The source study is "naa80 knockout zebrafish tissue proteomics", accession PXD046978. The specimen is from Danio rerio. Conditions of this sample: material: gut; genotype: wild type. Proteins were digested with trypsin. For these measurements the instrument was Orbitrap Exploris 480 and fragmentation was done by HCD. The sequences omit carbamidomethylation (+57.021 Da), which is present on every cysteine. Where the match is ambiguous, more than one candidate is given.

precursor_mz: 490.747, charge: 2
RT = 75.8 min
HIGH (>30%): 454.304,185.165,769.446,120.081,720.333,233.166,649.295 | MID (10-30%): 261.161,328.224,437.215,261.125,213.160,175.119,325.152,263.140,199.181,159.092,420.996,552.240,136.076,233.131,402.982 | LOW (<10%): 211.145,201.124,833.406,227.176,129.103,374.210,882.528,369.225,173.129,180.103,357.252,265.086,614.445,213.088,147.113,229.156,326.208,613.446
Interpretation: FLAPDFDR [very strong]
Modifications: none | Formula: C46H65N11O13 | Calculated mass: 979.4763 Da | Share of listed intensity explained: 36% | Cleavages seen: 6 of 7 | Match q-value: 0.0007 | Source protein: Very-long-chain (3R)-3-hydroxyacyl-CoA dehydratase (hacd3, Q7SY06) | Precursor neutral mass: 979.479 Da | Peptide ends: one end was not made by the enzyme | Order not fixed by the main ion series: F6-D7
Assignments: y1+ +R 175.119 | y3+ +FD 437.215 | y4+ +D 552.240 | y5+ +P 649.295 | y5++ 325.152 | y6+ +A 720.333 | y7+ +L 833.406 | b2+ +FL 261.161 | a2+ 233.166 | F immonium 120.081